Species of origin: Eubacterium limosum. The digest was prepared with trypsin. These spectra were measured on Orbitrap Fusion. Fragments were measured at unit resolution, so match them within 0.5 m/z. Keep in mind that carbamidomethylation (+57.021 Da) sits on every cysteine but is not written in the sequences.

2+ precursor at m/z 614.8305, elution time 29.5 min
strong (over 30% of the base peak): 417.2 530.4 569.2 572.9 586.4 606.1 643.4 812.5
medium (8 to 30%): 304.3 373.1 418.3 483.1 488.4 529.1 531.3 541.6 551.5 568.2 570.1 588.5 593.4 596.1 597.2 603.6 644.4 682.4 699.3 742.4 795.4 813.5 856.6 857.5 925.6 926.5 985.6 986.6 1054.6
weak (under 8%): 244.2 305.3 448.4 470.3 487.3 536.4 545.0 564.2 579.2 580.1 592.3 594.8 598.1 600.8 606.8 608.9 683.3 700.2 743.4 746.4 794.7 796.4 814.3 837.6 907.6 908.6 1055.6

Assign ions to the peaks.
y2 +ER 304.3 | y3 +L 417.2 | y4 +I 530.4 | y5 +L 643.4 | y7 +NV 856.6 | y8 +E 985.6 | y9^2+ +A 529.1 | b3 +DGA 244.2 | b4 +E 373.1 | b5 +N 487.3 | b6 +V 586.4 | b7 +L 699.3 | b8 +I 812.5 | b9 +L 925.6 | b10 +E 1054.6 | b5-NH3 470.3 | b6-H2O 568.2 | b6-NH3 569.2 | b7-NH3 682.4 | b8-NH3 795.4 | b9-H2O 907.6 | b9-NH3 908.6 | parent-H2O^2+ 606.1 | y3 13C 418.3 | y4 13C 531.3 | b6-NH3 13C 570.1 | y5 13C 644.4 | b7-NH3 13C 683.3 | b7 13C 700.2 | b8-NH3 13C 796.4 | b8 13C 813.5 | y7 13C 857.5 | b9 13C 926.5 | y8 13C 986.6 | b10 13C 1055.6

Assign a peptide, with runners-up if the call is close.
DGAENVLILER (near certain)

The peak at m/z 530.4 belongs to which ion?
The annotation at m/z 530.4 is y4, which stands for the last 4 residues (ILER), charge 1+.

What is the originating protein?
FAD-dependent oxidoreductase (PTZ04_20230, A0ABT5UUE5), residues 24 to 34; the same sequence is also encoded elsewhere (other genes: 2).